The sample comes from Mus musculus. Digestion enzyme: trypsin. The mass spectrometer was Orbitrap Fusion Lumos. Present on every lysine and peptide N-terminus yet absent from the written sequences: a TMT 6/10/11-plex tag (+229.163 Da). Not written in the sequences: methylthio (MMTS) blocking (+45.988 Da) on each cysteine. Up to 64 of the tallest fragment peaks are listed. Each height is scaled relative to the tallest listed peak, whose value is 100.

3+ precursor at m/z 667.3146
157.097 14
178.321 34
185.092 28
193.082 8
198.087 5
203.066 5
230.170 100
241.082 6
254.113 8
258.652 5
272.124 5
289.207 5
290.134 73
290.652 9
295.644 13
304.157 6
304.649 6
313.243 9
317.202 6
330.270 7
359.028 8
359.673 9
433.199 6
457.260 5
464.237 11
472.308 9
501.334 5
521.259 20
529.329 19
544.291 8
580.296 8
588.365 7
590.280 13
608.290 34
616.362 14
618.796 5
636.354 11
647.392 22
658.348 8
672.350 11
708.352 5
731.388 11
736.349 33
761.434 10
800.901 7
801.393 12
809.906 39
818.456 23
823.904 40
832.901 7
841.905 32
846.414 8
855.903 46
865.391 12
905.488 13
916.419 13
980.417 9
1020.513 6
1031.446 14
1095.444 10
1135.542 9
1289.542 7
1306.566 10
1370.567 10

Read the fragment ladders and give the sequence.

The precursor's neutral mass is 1998.922 Da, given m/z 667.3146 and charge 3+.

y series from the C-terminal end, starting value H2O + H+ (19.018):
y2 193.082: +174.064 = a gap consistent with S + S
y3 290.134: +97.052 = P
y4 647.392: +357.258 = K(+229.16)
y5 761.434: +114.042 = N
y6 818.456: +57.022 = G
y7 905.488: +87.032 = S
y8 1020.513: +115.025 = D
y9 1135.542: +115.029 = D
From the last y ion to the whole peptide (MH+): 864.39 = a gap (residues unknown)

With a proton (1.007) as the starting point, the b ladder from the N-terminus reads:
b1 317.202: +316.195 = S with the terminal +229.16
b2 464.237: +147.035 = M(+15.99)
b3 521.259: +57.022 = G
b4 608.290: +87.031 = S
b5 736.349: +128.059 = Q
b6 865.391: +129.042 = E
b7 980.417: +115.026 = D
b8 1095.444: +115.027 = D

Combined: SM(+15.99)GSQEDDSGNKP[174.064 Da]. These steps give only the mass of each gap.

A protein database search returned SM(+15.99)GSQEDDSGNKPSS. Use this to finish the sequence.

174.064 = SS (calculated 174.064)
Its calculated mass is 1998.921 Da, and the precursor gives 1998.922.

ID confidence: 0.99
Interpreted peaks: [(193.082, "y2"), (230.170, "tag ion"), (272.124, "y3-H2O"), (289.207, "a1"), (290.134, "y3"), (317.202, "b1"), (457.260, "b3-CH4SO"), (464.237, "b2"), (521.259, "b3"), (529.329, "int. GNK"), (544.291, "b4-CH4SO"), (580.296, "a4"), (590.280, "b4-H2O"), (608.290, "b4"), (616.362, "int. SGNK"), (647.392, "y4"), (672.350, "b5-CH4SO"), (708.352, "a5"), (736.349, "b5"), (761.434, "y5"), (801.393, "b6-CH4SO"), (818.456, "y6"), (855.903, "b12^2"), (865.391, "b6"), (905.488, "y7"), (916.419, "b7-CH4SO"), (980.417, "b7"), (1020.513, "y8"), (1031.446, "b8-CH4SO"), (1095.444, "b8"), (1135.542, "y9"), (1289.542, "b11-CH4SO")]